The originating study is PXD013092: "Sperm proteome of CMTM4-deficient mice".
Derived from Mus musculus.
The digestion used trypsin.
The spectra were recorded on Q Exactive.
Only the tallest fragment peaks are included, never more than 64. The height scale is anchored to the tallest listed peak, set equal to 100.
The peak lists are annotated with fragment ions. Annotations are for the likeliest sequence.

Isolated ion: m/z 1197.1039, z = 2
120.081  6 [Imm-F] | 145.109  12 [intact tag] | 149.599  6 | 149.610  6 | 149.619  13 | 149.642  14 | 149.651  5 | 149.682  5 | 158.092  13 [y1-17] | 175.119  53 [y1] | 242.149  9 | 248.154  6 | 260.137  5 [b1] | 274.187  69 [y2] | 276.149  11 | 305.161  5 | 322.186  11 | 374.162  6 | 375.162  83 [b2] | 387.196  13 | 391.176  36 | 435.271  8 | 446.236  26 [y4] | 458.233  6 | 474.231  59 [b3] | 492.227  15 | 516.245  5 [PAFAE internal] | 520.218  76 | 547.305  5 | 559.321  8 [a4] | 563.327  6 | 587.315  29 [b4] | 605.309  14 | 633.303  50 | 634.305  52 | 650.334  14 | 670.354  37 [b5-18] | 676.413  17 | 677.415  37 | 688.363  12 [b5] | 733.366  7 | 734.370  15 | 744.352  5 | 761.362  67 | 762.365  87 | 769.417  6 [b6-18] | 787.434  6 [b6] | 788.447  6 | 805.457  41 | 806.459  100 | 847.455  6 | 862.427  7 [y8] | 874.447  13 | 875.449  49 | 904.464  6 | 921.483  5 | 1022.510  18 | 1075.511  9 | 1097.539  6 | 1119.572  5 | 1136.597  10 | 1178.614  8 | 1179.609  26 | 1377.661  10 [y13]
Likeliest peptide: [iTRAQ4plex]-N[Deamidated]DVITVQTPAFAESVTEGDVR
Reliability: very high, 98%
Modifications: an iTRAQ 4-plex tag on the N-terminus and deamidation on N1; Molecular formula: C100[13C]3H165N26[15N]O38; Theoretical neutral mass: 2392.1880 Da; Matched intensity: 32%; Bond coverage: 11 of 20; Measured neutral mass: 2392.193 Da